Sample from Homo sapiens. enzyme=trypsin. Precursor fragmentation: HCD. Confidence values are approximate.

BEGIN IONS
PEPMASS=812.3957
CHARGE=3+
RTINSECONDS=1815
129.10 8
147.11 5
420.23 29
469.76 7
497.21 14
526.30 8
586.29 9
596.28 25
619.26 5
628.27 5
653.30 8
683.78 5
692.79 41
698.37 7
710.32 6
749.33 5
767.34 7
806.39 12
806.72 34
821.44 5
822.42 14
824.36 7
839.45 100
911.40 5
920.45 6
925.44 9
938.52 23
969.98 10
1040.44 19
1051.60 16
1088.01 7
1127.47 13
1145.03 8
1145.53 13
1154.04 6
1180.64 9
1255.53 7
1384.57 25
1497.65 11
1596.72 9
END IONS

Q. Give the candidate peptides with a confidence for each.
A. (-17.03)-QRNDVGGGGSESQELVPRPGGNNK [0.99]

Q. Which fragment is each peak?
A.
839.45: y8
692.79: b14++
806.72: parent-NH3+++
420.23: y8++
1384.57: b14
596.28: b5
938.52: y9
1040.44: b11
1051.60: y10
822.42: y8-NH3
497.21: b4
1127.47: b12
1145.53: b23++ M+1
806.39: parent-H2O+++
1497.65: b15
969.98: y20++
925.44: b18++
1180.64: y11
586.29: y6
1596.72: b16
526.30: y10++
129.10: y1-H2O
1145.03: b23++
653.30: b6
698.37: y13++
1088.01: b22++
1255.53: b13
469.76: y9++
824.36: b9
767.34: b8
710.32: b7
920.45: y19++
911.40: b10
749.33: b15++
619.26: b13-H2O++
683.78: b14-H2O++
147.11: y1
628.27: b13++

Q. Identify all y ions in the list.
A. y1, y6, y8, y9, y10, y11, y13, y19 and y20.

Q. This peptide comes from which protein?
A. Smad nuclear-interacting protein 1 (SNIP1, Q8TAD8), residues 191 to 214.

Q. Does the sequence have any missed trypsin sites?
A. 1 skipped, after R2.

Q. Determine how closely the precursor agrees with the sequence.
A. The calculated m/z is 812.3935, so the error is +2.8 ppm.